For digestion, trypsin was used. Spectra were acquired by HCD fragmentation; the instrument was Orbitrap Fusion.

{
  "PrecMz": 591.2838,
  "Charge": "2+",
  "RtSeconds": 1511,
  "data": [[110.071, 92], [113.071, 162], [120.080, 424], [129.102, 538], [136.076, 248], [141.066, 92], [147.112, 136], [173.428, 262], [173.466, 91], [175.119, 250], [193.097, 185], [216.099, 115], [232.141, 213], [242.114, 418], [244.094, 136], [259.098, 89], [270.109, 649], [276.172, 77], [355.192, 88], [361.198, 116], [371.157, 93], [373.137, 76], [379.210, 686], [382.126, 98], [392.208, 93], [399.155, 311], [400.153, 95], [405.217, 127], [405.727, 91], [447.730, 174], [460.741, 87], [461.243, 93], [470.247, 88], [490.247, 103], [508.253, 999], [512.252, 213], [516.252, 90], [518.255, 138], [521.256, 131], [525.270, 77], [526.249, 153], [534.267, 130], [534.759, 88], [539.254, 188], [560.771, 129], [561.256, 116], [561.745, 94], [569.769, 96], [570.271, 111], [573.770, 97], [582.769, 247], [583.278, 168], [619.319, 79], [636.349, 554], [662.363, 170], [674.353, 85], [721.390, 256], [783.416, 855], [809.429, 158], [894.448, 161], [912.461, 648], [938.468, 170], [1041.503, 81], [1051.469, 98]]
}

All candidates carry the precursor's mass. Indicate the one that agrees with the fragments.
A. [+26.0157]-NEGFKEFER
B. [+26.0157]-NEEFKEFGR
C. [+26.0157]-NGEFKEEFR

Select B ([+26.0157]-NEEFKEFGR).

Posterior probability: 90%
Interpreted peaks: {"a1": 113.07, "immonium F": 120.08, "b1": 141.07, "y1": 175.12, "y2": 232.14, "a2": 242.11, "b2": 270.11, "internal FK": 276.17, "y3-H2O": 361.20, "a3": 371.16, "y3": 379.21, "b3-NH3": 382.13, "y6++": 392.21, "b3": 399.16, "internal EFK": 405.22, "y7-H2O++": 447.73, "y4-H2O": 490.25, "y4": 508.25, "y8-H2O++": 512.25, "y8++": 521.26, "p-NH3++": 582.77, "y5-NH3": 619.32, "y5": 636.35, "y6": 783.42, "y7-H2O": 894.45, "y7": 912.46, "y8": 1041.50}